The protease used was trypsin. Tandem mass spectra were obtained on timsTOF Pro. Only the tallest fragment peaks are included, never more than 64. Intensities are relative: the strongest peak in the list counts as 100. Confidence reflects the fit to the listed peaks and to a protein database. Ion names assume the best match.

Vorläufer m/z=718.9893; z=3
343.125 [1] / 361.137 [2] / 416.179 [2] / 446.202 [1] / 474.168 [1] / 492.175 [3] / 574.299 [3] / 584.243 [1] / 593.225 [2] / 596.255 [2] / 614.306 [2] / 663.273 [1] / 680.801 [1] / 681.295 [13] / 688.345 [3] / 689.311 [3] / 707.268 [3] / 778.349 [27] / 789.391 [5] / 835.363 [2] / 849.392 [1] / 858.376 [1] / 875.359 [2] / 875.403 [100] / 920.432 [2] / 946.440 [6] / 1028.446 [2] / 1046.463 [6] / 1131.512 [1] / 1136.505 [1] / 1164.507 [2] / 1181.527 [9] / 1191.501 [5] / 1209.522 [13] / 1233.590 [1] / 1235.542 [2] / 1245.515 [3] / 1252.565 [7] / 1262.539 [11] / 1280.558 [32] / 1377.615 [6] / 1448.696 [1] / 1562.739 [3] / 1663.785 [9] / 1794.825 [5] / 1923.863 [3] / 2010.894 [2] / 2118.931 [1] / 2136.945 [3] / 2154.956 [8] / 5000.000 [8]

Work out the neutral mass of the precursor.
The calculation (m/z − 1.00728) × 3 returns 2153.946 Da.

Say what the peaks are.
b4-18	343.13
b4	361.14
int. PNYA	446.20
b5-18	474.17
b5	492.18
y6	584.24
b6	593.23
b11-18(2+)	596.26
b13-17(2+)	680.80
y7	681.30
b13(2+)	689.31
b7	707.27
y8	778.35
b8	835.36
y9-17	858.38
y9	875.40
y10	946.44
b10-18	1028.45
b10	1046.46
a11	1181.53
b11	1209.52
a12	1252.57
b12-18	1262.54
b12	1280.56
b13	1377.62
y14	1448.70
y15	1562.74
y16	1663.79
y17	1794.83
y18	1923.86
y19	2010.89
precursor	2154.96

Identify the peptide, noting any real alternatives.
#1 SGSEMTNKPNYAPPPGAGQHD: near certain, 99%

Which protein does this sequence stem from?
LIM zinc-binding domain-containing protein (BJG266_LOCUS14752, A0A819C2I6, Adineta steineri), residues 93 to 113.

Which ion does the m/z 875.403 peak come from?
m/z: 875.403 | Ion: y9 | Description: the last 9 residues (PPPGAGQHD), charge 1+

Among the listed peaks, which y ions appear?
y6, y7, y8, y9, y10, y14, y15, y16, y17, y18 and y19.

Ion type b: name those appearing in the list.
b4, b5, b6, b7, b8, b10, b11, b12 and b13.